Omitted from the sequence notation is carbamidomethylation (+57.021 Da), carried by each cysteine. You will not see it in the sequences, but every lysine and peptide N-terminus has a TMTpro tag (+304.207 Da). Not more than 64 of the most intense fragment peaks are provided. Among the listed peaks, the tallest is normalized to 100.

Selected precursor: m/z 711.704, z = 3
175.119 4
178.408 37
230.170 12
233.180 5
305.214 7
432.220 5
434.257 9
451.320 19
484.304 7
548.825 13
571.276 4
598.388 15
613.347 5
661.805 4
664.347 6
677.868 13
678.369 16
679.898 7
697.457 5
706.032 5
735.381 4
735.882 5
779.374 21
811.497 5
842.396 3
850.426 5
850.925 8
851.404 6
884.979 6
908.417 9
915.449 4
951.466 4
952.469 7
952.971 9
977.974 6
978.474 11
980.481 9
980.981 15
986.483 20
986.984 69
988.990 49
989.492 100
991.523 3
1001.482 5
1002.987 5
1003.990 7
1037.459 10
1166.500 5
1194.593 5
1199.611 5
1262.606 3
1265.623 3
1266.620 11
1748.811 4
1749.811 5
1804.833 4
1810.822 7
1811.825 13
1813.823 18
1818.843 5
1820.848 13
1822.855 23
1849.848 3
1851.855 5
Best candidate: ETEDEEERNVFK, 0.99
Chemical formula: C79[13C]14H147N19[15N]4O33
Intensity explained: 27%
Cleavages seen: 10 of 11
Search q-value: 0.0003
Organism: Homo sapiens
Observed mass: 2132.090 Da
Order not shown by the fragments: T2-E3
Annotation: 305.21 -> cleaved tag | 434.26 -> b1+ | 451.32 -> y1+ | 484.30 -> y5++ | 548.83 -> y6++ | 598.39 -> y2+ | 613.35 -> y7++ | 661.81 -> b8++ | 664.35 -> b3+ | 677.87 -> y8++ | 678.37 -> y8++ 13C | 697.46 -> y3+ | 706.03 -> p-NH3+++ | 735.38 -> y9++ | 735.88 -> y9++ 13C | 779.37 -> b4+ | 811.50 -> y4+ | 850.43 -> y11++ | 850.93 -> y11++ 13C | 908.42 -> b5+ | 1037.46 -> b6+ | 1166.50 -> b7+

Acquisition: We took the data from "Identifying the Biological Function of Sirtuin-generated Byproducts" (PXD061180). Species sampled: Homo sapiens. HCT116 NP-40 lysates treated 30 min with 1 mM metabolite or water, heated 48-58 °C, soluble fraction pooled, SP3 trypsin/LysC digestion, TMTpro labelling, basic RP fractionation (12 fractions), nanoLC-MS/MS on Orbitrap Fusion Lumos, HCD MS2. Proteins were proteolysed with trypsin. MS2 spectra: HCD, acquired on Orbitrap Fusion Lumos.